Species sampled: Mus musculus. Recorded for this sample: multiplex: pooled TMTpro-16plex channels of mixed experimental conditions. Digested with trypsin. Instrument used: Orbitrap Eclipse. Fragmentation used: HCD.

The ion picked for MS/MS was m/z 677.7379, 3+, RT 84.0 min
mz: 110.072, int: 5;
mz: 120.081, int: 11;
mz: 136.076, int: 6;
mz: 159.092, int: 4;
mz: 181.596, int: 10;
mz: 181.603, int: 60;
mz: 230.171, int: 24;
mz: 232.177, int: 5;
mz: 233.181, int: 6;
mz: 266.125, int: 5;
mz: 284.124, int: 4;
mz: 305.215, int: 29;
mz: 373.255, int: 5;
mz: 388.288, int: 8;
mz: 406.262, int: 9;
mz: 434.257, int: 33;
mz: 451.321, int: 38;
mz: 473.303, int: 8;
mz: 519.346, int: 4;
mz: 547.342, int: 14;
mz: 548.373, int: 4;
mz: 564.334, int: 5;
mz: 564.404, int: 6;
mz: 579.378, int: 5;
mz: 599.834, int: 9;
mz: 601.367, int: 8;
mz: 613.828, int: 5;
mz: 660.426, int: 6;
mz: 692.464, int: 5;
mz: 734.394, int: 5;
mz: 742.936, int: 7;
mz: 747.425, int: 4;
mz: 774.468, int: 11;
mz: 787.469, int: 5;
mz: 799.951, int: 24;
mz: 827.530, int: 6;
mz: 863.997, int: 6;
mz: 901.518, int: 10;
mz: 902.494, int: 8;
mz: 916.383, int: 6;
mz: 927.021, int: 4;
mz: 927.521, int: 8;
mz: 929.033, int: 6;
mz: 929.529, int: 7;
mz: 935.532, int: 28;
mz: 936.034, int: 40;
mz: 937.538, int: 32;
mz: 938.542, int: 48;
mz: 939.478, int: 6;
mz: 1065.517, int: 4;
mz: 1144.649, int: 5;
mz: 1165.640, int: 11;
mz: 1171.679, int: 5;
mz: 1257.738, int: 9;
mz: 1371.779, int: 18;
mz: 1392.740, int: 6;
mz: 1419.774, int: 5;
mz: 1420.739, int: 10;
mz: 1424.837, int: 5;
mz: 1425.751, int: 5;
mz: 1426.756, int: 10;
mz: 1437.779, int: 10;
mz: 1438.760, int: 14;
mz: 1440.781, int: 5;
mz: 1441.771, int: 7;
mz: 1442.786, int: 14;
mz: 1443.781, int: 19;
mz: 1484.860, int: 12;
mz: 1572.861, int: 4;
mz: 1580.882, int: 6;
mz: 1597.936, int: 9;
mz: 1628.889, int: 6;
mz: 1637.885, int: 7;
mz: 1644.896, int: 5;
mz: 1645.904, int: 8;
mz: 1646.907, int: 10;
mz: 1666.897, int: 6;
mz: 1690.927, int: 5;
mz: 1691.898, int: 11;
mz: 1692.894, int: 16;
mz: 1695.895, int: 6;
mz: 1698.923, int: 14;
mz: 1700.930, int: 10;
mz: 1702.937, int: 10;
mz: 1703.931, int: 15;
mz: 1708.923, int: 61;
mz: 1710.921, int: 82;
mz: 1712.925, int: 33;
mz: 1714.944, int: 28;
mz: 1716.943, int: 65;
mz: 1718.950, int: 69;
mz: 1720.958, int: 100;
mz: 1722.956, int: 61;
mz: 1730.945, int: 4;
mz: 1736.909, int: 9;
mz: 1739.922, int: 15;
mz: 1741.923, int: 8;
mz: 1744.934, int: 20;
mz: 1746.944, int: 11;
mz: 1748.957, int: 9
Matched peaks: {"451.321": "y1", "579.378": "y2", "692.464": "y3", "1144.649": "y7", "1257.738": "y8", "1371.779": "y9", "1484.860": "y10", "742.936": "y10^2", "1597.936": "y11", "434.257": "b1", "547.342": "b2", "660.426": "b3", "774.468": "b4", "1580.882": "b11", "406.262": "a1", "519.346": "a2", "305.215": "intact tag"}
Match: [TMTpro]-EILNLTSELLQK[TMTpro] and a sodium ion in place of a proton (+21.982 Da), position not fixed by the fragments
Estimated confidence: possible, 40%